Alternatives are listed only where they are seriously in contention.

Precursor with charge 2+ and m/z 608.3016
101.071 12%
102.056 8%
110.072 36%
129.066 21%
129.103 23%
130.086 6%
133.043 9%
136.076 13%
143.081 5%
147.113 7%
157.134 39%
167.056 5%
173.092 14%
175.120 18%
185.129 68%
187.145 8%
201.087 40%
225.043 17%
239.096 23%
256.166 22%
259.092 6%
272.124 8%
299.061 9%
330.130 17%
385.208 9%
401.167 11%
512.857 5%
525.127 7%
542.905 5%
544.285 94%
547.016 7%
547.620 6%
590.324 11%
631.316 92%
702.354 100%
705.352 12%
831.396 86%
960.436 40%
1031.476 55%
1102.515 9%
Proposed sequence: LAAEEASPANSR
Est. probability: 99%
Alternatives: -
Share of listed intensity explained: 76% | Protein match: Uncharacterized protein (Tb07.22O10.380, Q57XN5) | Location: 184-195 | Precursor neutral mass: 1214.589 Da
Explained peaks: {"immonium E": 102.056, "int. AA": 143.081, "a2": 157.134, "int. AE-CO": 173.092, "y1": 175.120, "b2": 185.129, "int. AE": 201.087, "b3": 256.166, "int. EE": 259.092, "int. AAE": 272.124, "int. AEE": 330.130, "b4": 385.208, "int. AAEE": 401.167, "y5": 544.285, "y6": 631.316, "y7": 702.354, "y8": 831.396, "y9": 960.436, "y10": 1031.476, "y11": 1102.515}

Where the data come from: Sample source (organism): Trypanosoma brucei. Recorded for this sample: material: cells; time: bloodstream form. The digesting enzyme was trypsin. Instrument: Q Exactive. Where isotope peaks gave a fragment's charge, it was converted to its singly charged m/z.